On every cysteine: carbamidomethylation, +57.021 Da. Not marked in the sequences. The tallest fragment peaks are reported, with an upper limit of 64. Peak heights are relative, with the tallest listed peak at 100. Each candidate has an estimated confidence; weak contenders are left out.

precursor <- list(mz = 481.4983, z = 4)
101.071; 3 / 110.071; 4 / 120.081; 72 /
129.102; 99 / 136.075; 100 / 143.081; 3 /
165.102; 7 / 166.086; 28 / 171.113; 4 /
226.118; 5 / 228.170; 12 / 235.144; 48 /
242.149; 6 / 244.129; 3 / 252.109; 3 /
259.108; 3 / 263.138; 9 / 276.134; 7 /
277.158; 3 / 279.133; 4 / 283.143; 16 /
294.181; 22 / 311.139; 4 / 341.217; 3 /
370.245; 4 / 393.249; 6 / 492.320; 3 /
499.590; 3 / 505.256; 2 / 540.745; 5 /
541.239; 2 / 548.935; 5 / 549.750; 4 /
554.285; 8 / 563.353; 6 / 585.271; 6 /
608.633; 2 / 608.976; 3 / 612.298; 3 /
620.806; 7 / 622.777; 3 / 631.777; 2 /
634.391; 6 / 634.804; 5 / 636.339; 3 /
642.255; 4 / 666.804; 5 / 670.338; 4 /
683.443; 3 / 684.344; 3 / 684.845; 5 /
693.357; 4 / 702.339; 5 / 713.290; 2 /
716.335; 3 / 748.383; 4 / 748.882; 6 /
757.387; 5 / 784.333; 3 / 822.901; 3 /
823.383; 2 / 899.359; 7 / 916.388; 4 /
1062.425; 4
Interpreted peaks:
166.086,y1
294.181,y2
393.249,y3
492.320,y4
563.353,y5
634.391,y6
636.339,y12^2+
693.357,y13^2+
757.387,y14^2+
554.285,y15^3+
608.633,y16^3+
263.138,b2
716.335,b13^2+
277.158,y2-NH3
684.845,y13-NH3^2+
748.383,y14-H2O^2+
748.882,y14-NH3^2+
235.144,a2
143.081,internal-AA
171.113,internal-AV
228.170,internal-VK
242.149,internal-AAV
244.129,internal-DK
252.109,internal-NH
276.134,internal-FQ
283.143,internal-YF-CO
311.139,internal-YF
341.217,internal-AAVV
370.245,internal-KAAV
101.071,imm. Q
110.071,imm. H
120.081,imm. F
136.075,imm. Y
Proposed peptide: VYFQNHDAADKAAVVKF
Certainty: 0.99
Mods: none; Formula: C89H131N23O25; Monoisotopic mass: 1921.9686 Da; Bonds covered: 11 of 16; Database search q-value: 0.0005; Protein: Heterogeneous nuclear ribonucleoprotein A0 (HNRNPA0, Q13151); Organism: Homo sapiens; Neutral mass: 1921.964 Da

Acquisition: The analysed material came from Homo sapiens. Sample details: material: prefrontal cortex, sarkosyl-insoluble filament extract; clinical group: FTLD-TDP type C; extract: sarkosyl-insoluble, chymotrypsin digest; fraction: 1. Enzyme: chymotrypsin. The spectra come from Q Exactive Plus, and fragmentation was by HCD.